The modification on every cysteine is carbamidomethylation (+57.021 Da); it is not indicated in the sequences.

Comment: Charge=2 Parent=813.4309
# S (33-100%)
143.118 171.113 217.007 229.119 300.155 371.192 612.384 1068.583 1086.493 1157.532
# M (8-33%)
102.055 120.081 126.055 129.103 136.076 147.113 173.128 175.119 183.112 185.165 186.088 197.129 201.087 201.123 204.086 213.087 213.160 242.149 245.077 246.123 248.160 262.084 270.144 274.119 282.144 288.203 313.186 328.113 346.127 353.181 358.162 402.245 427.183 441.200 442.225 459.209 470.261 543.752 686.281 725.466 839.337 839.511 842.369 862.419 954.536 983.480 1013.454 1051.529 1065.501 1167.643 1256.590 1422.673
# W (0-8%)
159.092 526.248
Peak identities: y1 at 175.119, y2 at 288.203, y3 at 402.245, y5 at 612.384, y6 at 725.466, y7 at 839.511, y8 at 954.536, y9 at 1068.583, y10 at 1167.643, b2 at 229.119, b3 at 358.162, b4 at 459.209, b4-H2O at 441.200, a2 at 201.123, DET-H2O internal at 328.113, DET internal at 346.127, Imm-E at 102.055
Call: IDETVNDNIPLNLR - very high
Modifications: none
Monoisotopic mass: 1624.8420 Da
Precursor error: +3.2 ppm
Explained intensity: 30%
Backbone bonds with an ion: 11 of 13
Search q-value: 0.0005
Species: Mus musculus
Order not fixed by the main ion series: I1-D2, P10-L11

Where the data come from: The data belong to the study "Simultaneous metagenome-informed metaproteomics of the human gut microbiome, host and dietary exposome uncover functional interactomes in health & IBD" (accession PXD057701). The study covers Homo sapiens and Mus musculus. Protein cleavage by trypsin. The experiment used HCD for fragmentation.